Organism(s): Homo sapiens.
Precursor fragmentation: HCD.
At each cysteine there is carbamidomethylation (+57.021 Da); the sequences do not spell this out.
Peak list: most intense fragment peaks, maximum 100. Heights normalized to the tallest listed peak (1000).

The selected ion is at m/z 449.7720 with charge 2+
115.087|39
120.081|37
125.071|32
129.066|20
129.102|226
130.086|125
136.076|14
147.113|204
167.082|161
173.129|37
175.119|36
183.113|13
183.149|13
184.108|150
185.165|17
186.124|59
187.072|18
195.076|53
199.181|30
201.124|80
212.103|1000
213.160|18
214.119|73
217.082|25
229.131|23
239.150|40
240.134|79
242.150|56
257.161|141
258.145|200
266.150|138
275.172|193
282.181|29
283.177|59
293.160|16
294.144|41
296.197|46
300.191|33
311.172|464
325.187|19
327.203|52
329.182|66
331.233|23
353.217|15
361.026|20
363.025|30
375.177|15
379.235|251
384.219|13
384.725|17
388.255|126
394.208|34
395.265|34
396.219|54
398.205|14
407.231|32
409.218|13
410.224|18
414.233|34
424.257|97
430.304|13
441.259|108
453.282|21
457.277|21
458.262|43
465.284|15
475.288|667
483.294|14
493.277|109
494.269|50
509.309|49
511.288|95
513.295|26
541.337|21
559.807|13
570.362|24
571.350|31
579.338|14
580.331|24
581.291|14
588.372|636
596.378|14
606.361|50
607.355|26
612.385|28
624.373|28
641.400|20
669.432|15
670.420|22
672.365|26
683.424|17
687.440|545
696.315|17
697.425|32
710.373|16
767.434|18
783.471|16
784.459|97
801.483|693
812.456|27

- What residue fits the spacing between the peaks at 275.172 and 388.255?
  Spacing 113.083 -> leucine or isoleucine (L/I), residue mass 113.084.

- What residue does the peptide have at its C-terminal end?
  K (lysine).

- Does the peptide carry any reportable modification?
  No reportable modification.

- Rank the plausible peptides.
  PNVISLQK (confident)

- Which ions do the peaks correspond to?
  129.102 = y1-18 | 130.086 = y1-17 | 147.113 = y1 | 173.129 = int(IS-28) | 183.113 = int(IS-18) | 184.108 = a2 | 185.165 = int(VI-28) | 186.124 = int(NV-28) | 195.076 = b2-17 | 201.124 = int(IS) | 212.103 = b2 | 213.160 = int(VI) | 214.119 = int(NV) | 242.150 = int(LQ) | 257.161 = y2-18 | 258.145 = y2-17 | 275.172 = y2 | 282.181 = int(VIS-18) | 283.177 = a3 | 293.160 = b3-18 | 294.144 = b3-17 | 300.191 = int(VIS) | 311.172 = b3 | 327.203 = int(NVI) | 329.182 = int(SLQ) | 388.255 = y3 | 407.231 = b4-17 | 414.233 = int(NVIS) | 424.257 = b4 | 441.259 = precursor-17^2 | 457.277 = y4-18 | 458.262 = y4-17 | 475.288 = y4 | 483.294 = a5 | 493.277 = b5-18 | 511.288 = b5 | 570.362 = y5-18 | 571.350 = y5-17 | 588.372 = y5 | 596.378 = a6 | 606.361 = b6-18 | 624.373 = b6 | 669.432 = y6-18 | 670.420 = y6-17 | 687.440 = y6 | 783.471 = y7-18 | 784.459 = y7-17 | 801.483 = y7

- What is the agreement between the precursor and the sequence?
  Calculated m/z: 449.7715; error: +1.2 ppm.

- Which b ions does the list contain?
  b2, b3, b4, b5 and b6.

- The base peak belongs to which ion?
  The m/z 212.103 peak is b2, meaning the first 2 residues (PN), charge 1+.

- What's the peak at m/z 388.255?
  m/z 388.255: y3, the last 3 residues (LQK), charge 1+.